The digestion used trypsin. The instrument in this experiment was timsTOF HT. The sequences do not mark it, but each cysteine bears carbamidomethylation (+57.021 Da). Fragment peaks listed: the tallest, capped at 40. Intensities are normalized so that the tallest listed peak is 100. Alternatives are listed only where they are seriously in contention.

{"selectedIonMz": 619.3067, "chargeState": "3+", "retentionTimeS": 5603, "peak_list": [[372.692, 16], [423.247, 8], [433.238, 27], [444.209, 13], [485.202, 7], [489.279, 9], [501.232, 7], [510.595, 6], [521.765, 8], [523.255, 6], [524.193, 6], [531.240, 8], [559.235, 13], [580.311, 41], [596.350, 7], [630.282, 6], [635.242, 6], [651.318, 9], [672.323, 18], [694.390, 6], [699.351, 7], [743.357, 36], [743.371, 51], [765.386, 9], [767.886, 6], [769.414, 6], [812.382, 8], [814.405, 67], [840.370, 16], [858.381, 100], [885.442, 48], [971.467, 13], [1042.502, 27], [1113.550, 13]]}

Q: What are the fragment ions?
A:
433.238,y4
580.311,y5 +F
743.371,y6 +Y
814.405,y7 +A
885.442,y8 +A
444.209,b4
559.235,b5 +D
672.323,b6 +L
743.357,b7 +A
858.381,b8 +D
971.467,b9 +I
1042.502,b10 +A
1113.550,b11 +A
840.370,b8-H2O
531.240,a5

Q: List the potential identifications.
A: LSDQDLADIAAYFASQK
Posterior probability: 99%

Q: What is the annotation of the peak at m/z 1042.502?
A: For m/z 1042.502, the assignment is b10: the first 10 residues (LSDQDLADIA), charge 1+.

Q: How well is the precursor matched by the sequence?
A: Computed m/z 619.3073, giving -0.9 ppm error.